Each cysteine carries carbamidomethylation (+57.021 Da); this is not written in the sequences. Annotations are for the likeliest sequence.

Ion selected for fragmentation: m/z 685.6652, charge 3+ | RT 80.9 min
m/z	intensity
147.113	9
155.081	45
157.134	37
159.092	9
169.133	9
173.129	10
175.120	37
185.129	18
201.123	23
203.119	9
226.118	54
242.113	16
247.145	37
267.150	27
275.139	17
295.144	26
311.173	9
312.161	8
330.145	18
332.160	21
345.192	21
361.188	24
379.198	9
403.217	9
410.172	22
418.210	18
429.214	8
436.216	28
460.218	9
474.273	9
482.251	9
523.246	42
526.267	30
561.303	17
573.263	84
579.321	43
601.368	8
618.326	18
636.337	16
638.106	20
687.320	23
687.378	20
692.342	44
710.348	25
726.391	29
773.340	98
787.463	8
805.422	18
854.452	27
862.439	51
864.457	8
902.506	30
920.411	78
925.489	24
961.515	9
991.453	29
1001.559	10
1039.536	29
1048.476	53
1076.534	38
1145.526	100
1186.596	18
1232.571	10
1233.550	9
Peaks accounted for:
* 175.12 = y1 +R
* 436.22 = y4 +SSS
* 523.25 = y5 +S
* 773.34 = y7 +SY
* 920.41 = y8 +F
* 991.45 = y9 +A
* 1048.48 = y10 +G
* 1145.53 = y11 +P
* 573.26 = y11++
* 1232.57 = y12 +S
* 275.14 = b2 +[Delta:H(2)C(2)]-TF
* 332.16 = b3 +G
* 429.21 = b4 +P
* 526.27 = b5 +P
* 710.35 = b7 +PS
* 418.21 = y4-H2O
* 692.34 = b7-H2O
* 805.42 = b8-H2O
* 247.15 = a2
* 155.08 = int GP
* 173.13 = int SL-CO
* 201.12 = int SL
* 226.12 = int PGA
* 242.11 = int SPG
* 379.20 = int PPPS
* 460.22 = int PGAFS
Top hit: [Delta:H(2)C(2)]-TFGPPPSLSPGAFSYSSSSR (high)
PTMs: an acetaldehyde adduct on the N-terminus | Mass error: -0.4 ppm | Intensity explained: 56% | Backbone bonds with an ion: 14 of 19 | Stretches of unproven order: T1-F2, P6-S7, S14-Y15

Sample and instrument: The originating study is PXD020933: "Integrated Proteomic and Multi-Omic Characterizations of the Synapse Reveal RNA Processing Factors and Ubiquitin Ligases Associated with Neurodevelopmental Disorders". Species in the dataset: Homo sapiens and Mus musculus. Recorded for this sample: strain: hiPSC-derived induced neurons; material: induced neurons; time: 3 weeks; extract: postsynaptic density fraction. The protease here was trypsin. Spectra were acquired by HCD fragmentation; the instrument was Q Exactive.